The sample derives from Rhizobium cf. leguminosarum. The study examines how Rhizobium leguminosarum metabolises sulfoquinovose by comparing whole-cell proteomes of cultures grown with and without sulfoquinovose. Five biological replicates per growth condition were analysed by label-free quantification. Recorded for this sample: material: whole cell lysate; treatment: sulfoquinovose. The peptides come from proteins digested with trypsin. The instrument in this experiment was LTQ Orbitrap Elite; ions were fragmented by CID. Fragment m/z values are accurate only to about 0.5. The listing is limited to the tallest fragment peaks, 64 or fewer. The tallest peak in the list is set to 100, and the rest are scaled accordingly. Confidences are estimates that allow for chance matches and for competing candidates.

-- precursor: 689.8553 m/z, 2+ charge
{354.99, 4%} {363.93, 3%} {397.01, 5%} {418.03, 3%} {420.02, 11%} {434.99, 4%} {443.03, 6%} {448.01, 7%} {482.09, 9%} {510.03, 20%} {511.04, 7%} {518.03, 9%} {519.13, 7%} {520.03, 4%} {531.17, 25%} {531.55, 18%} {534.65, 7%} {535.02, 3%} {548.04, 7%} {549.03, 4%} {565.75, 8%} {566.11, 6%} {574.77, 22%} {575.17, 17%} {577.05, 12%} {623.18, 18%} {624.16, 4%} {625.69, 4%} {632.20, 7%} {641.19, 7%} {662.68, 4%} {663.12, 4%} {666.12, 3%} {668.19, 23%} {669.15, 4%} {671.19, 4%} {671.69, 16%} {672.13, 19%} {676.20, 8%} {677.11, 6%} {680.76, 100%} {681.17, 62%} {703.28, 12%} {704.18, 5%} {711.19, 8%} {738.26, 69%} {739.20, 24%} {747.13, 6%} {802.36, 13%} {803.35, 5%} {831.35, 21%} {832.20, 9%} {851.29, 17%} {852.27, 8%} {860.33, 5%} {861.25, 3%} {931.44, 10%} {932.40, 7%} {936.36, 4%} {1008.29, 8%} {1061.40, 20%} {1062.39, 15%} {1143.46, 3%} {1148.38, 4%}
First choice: ETSPLIGYYHAK
Confidence in the match: near certain, 99%
Elemental formula: C64H95N15O19
Precursor error: +2.3 ppm
Intensity explained: 48%
Bond coverage: 6 of 11
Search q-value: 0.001
Peak labels:
| m/z | ion |
|---|---|
| 354.99 | y3+ |
| 397.01 | b4-H2O+ |
| 510.03 | b5-H2O+ |
| 511.04 | b5-H2O+ isotope |
| 518.03 | y4+ |
| 531.17 | y9++ |
| 574.77 | y10++ |
| 623.18 | b6-H2O+ |
| 624.16 | b6-H2O+ isotope |
| 641.19 | b6+ |
| 663.12 | y5-H2O+ |
| 680.76 | p-H2O++ |
| 738.26 | y6+ |
| 739.20 | y6+ isotope |
| 851.29 | y7+ |
| 852.27 | y7+ isotope |
| 1061.40 | y9+ |
| 1062.39 | y9+ isotope |
| 1143.46 | b10-H2O+ |
| 1148.38 | y10+ |